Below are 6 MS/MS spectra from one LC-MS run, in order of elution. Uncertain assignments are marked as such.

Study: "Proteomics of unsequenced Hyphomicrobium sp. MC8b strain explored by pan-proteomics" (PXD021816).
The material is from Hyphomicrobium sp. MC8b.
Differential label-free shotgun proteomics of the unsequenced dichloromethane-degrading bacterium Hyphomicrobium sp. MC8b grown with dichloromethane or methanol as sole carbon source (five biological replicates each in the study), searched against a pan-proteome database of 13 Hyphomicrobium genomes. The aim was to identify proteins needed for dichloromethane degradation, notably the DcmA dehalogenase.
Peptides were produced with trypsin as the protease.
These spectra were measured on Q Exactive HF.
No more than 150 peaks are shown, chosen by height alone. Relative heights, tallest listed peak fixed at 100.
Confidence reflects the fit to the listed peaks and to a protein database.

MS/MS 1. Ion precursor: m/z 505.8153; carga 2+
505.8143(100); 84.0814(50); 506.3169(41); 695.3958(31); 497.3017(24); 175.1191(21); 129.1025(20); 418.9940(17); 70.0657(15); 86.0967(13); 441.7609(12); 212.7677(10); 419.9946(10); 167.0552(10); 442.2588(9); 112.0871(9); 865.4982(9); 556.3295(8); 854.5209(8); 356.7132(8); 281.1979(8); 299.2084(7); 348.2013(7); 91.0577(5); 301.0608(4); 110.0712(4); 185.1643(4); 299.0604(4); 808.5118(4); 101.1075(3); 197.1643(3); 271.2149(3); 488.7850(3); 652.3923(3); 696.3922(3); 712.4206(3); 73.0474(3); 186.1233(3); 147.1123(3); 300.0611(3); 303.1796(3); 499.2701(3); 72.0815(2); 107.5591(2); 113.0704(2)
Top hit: KGLPVRGQR
Confidence: 0.85
Next best: none close
Bonds covered: 5 of 8
Peak labels: 175.12 -> y1+ | 303.18 -> y2+ | 712.42 -> y6+ | 356.71 -> y6++ | 441.76 -> y8++ | 186.12 -> b2+ | 299.21 -> b3+ | 499.27 -> y4-NH3+ | 695.40 -> y6-NH3+ | 348.20 -> y6-NH3++ | 865.50 -> y8-NH3+ | 281.20 -> b3-H2O+ | 101.11 -> a1+ | 271.21 -> a3+ | 497.30 -> precursor-NH3++ | 505.81 -> precursor++ | 70.07 -> immonium P | 72.08 -> immonium V | 84.08 -> immonium K-NH3 | 86.10 -> immonium L/I | 112.09 -> immonium R-NH3 | 442.26 -> y8++ 13C | 506.32 -> precursor++ 13C

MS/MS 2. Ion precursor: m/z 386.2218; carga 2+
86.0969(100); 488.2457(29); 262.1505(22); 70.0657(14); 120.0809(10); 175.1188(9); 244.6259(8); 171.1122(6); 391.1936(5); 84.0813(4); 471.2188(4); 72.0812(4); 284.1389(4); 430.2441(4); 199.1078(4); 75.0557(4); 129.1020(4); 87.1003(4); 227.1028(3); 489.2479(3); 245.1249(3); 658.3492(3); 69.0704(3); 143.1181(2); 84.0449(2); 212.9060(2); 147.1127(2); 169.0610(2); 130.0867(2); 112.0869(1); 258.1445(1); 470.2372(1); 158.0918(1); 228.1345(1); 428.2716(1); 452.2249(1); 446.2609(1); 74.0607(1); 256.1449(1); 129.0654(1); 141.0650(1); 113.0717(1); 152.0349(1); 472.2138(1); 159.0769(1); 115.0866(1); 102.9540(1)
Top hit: LLGPESR
Confidence: 0.75
Next best: LGLPESR - 0.05
Two adjacent residues could be the other way round.
Peak labels, taking the likeliest candidate: 175.12 -> y1+ | 262.15 -> y2+ | 391.19 -> y3+ | 488.25 -> y4+ | 244.63 -> y4++ | 658.35 -> y6+ | 158.09 -> y1-NH3+ | 470.24 -> y4-H2O+ | 471.22 -> y4-NH3+ | 143.12 -> internal LG-CO | 171.11 -> internal LG | 199.11 -> internal PE-CO | 227.10 -> internal PE | 70.07 -> immonium P | 84.04 -> immonium E-H2O | 86.10 -> immonium L/I | 112.09 -> immonium R-NH3 | 87.10 -> immonium L/I 13C | 245.12 -> y4++ 13C | 489.25 -> y4+ 13C

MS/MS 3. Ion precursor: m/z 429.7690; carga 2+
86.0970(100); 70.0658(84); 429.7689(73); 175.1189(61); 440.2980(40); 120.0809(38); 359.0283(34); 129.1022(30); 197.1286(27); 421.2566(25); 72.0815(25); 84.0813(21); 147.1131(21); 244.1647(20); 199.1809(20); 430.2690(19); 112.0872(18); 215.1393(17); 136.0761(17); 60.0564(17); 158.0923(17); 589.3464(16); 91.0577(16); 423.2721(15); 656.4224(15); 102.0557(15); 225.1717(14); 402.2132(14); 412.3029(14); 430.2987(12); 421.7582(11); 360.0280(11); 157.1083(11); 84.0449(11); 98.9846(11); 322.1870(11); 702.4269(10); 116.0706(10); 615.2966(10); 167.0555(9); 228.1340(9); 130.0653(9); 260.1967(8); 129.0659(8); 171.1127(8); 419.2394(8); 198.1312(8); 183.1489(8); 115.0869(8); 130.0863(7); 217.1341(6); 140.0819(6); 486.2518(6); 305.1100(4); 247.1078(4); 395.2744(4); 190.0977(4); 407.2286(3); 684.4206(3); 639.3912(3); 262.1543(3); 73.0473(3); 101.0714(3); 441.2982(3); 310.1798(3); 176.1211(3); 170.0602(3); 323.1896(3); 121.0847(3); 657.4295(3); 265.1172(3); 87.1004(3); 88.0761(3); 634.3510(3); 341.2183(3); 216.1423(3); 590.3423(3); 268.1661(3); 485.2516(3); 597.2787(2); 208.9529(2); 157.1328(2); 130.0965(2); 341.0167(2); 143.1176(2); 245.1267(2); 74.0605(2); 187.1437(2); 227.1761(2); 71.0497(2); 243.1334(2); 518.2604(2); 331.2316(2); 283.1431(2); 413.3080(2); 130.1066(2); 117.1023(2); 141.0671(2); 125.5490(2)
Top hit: RLGLPFR
Confidence: 0.75
Next best: none close
Peak labels: 175.12 -> y1+ | 322.19 -> y2+ | 419.24 -> y3+ | 589.35 -> y5+ | 702.43 -> y6+ | 440.30 -> b4+ | 684.42 -> b6+ | 157.11 -> y1-H2O+ | 158.09 -> y1-NH3+ | 402.21 -> y3-NH3+ | 423.27 -> b4-NH3+ | 412.30 -> a4+ | 656.42 -> a6+ | 421.26 -> precursor-NH3++ | 429.77 -> precursor++ | 143.12 -> internal LG-CO | 171.11 -> internal LG | 217.13 -> internal PF-CO | 245.13 -> internal PF | 268.17 -> internal GLP | 70.07 -> immonium P | 86.10 -> immonium L/I | 112.09 -> immonium R-NH3 | 120.08 -> immonium F | 87.10 -> immonium L/I 13C | 121.08 -> immonium F 13C | 176.12 -> y1+ 13C | 323.19 -> y2+ 13C | 413.31 -> a4+ 13C | 421.76 -> precursor-NH3++ 13C | 430.27 -> precursor++ 13C | 441.30 -> b4+ 13C | 657.43 -> a6+ 13C

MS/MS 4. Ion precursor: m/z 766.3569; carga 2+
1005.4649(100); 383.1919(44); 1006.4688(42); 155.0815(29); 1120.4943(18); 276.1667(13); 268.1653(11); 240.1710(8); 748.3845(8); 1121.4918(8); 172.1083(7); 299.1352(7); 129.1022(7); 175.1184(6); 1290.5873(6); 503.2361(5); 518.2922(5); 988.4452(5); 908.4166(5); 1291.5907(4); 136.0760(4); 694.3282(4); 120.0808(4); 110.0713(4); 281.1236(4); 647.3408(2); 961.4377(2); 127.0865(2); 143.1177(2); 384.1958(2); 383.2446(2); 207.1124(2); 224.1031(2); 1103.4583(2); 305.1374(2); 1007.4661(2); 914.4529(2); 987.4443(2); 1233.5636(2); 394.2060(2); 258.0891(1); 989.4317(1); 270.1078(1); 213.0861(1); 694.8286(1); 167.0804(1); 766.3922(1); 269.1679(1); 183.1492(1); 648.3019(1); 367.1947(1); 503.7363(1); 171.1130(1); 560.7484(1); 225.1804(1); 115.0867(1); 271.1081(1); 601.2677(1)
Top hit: not identified

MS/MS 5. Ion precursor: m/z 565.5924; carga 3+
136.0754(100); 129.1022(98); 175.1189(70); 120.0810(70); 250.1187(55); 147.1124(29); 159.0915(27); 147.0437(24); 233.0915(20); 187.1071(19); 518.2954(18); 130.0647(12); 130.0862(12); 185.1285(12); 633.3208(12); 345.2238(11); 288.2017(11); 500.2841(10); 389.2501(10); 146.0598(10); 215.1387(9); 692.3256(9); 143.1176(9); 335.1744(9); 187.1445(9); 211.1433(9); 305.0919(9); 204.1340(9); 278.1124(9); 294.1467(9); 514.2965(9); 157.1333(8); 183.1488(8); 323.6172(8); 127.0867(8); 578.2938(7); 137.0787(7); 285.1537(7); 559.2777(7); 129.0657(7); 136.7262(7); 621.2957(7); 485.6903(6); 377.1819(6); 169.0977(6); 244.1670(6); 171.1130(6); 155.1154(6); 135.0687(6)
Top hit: none found

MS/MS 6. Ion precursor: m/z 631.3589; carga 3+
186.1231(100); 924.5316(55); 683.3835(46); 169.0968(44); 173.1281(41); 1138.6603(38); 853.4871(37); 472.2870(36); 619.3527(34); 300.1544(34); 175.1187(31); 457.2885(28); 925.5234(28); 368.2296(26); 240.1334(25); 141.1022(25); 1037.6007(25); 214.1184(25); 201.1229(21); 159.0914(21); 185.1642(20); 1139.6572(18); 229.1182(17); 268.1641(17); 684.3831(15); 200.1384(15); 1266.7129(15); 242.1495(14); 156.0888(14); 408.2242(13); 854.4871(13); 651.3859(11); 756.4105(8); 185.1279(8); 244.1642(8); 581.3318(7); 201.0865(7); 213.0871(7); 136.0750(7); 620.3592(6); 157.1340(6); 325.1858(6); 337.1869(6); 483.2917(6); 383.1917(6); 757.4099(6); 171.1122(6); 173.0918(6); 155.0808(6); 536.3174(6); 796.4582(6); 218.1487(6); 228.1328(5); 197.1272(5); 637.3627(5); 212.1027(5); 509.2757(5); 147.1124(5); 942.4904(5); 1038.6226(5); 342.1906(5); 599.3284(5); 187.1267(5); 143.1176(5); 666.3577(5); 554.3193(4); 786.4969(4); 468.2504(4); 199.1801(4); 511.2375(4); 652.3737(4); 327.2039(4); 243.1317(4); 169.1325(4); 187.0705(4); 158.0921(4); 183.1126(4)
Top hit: none found